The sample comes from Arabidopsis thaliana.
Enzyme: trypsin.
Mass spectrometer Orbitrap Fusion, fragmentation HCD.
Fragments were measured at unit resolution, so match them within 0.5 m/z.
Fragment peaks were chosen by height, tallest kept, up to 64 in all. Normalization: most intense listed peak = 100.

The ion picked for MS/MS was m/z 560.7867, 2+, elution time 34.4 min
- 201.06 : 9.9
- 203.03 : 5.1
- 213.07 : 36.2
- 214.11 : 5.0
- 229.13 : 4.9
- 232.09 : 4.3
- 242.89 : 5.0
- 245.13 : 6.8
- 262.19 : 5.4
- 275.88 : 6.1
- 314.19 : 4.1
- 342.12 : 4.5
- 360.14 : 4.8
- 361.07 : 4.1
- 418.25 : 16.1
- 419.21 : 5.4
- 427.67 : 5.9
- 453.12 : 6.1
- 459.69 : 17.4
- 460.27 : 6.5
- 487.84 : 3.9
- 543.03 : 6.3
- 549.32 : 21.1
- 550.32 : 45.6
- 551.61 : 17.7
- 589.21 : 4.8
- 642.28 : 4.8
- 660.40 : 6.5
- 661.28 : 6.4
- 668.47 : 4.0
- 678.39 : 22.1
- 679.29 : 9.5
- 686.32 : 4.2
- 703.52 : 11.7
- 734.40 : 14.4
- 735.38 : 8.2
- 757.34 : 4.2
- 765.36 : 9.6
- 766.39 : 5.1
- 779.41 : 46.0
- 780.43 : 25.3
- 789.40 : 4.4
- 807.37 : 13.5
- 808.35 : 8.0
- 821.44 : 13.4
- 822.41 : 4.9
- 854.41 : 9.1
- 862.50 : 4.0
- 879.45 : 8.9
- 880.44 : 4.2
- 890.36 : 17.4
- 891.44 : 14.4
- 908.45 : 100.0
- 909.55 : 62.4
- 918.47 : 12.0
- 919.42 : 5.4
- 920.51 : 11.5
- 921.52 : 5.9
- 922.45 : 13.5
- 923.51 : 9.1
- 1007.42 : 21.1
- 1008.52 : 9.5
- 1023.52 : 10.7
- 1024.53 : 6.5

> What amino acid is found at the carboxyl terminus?
R, that is, arginine.

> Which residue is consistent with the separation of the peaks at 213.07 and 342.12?
The spacing comes out at 129.05. That corresponds to glutamate (E), residue mass 129.04.

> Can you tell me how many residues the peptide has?
It has 10 residues.

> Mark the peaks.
{"b2": 213.07, "y2-NH3": 245.13, "y2": 262.19, "a3": 314.19, "b3": 342.12, "y4": 418.25, "y4 M+1": 419.21, "y5": 549.32, "y6-H2O": 660.40, "y6": 678.39, "y6 M+1": 679.29, "y7": 779.41, "y7 M+1": 780.43, "y8-H2O": 890.36, "y8": 908.45, "y8 M+1": 909.55, "a9": 918.47, "y9": 1007.42, "y9 M+1": 1008.52}

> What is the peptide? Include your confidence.
IVETEMGVSR, probability 99%

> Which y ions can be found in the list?
y2, y4, y5, y6, y7, y8 and y9.

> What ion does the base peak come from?
m/z 908.45, ion y8, the last 8 residues (ETEMGVSR), charge 1+.